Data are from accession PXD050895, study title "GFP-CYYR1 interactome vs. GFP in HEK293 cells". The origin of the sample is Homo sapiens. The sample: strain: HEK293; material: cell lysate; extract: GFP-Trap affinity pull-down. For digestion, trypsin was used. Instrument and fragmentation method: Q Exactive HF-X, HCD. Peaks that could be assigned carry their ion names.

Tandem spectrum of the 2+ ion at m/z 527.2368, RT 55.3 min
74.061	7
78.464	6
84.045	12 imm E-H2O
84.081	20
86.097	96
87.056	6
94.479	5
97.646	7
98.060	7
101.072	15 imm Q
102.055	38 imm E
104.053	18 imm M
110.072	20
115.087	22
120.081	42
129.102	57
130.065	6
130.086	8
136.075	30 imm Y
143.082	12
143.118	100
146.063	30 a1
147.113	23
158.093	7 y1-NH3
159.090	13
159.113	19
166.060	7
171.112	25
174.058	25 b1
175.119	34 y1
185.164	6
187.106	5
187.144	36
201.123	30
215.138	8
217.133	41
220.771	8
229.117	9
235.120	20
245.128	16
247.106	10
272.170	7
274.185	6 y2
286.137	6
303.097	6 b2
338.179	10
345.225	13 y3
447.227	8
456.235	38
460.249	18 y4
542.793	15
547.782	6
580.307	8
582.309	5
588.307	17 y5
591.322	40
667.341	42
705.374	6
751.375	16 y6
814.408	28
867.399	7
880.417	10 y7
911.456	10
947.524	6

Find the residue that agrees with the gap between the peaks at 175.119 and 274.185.
The distance between the peaks is 99.066, which fits the residue mass of valine (V), 99.068.

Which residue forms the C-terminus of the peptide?
Arginine, R.

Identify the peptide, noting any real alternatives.
[+42.0106]-MEYQDAVR, 0.99
Another precursor seems to contribute: AAPFSLEYR [z=2] - b2 at 143.082, y2 at 338.179, y4 at 580.307, y5 at 667.341, y6 at 814.408, y7 at 911.456